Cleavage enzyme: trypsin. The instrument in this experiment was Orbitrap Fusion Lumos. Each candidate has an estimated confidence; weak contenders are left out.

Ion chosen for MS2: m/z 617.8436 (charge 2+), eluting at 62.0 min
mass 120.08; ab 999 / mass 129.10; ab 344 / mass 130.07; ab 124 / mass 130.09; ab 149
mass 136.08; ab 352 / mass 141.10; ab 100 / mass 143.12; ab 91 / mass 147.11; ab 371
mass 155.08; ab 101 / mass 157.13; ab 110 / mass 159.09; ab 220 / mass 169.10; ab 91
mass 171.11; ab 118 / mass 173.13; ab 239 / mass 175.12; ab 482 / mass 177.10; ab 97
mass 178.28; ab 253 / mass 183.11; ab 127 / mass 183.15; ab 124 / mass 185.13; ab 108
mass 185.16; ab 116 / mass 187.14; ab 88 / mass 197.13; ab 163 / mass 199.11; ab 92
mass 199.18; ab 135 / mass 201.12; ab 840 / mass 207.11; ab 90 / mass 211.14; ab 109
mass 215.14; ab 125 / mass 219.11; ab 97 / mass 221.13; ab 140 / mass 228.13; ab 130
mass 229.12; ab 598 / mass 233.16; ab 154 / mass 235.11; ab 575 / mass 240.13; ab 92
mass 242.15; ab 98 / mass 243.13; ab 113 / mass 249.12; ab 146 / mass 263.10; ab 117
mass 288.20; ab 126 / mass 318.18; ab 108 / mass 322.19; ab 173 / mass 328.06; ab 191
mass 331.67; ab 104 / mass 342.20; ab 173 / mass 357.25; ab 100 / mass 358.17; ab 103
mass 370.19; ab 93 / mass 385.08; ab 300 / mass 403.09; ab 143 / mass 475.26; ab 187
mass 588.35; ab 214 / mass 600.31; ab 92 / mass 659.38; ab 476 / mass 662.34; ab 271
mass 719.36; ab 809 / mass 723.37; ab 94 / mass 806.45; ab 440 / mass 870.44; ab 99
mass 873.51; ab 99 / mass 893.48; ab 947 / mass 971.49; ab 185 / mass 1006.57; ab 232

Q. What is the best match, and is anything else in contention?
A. DLLSFAIQTAR, firm, 99%

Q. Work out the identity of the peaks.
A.
  120.08 Imm-F
  175.12 y1
  201.12 a2
  229.12 b2
  342.20 b3
  475.26 y4
  588.35 y5
  659.38 y6
  806.45 y7
  893.48 y8
  1006.57 y9

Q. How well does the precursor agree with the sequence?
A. theoretical_mz=617.8431; error=+0.7 ppm.

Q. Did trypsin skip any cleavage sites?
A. No site was missed.

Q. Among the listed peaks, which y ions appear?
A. y1, y4, y5, y6, y7, y8 and y9.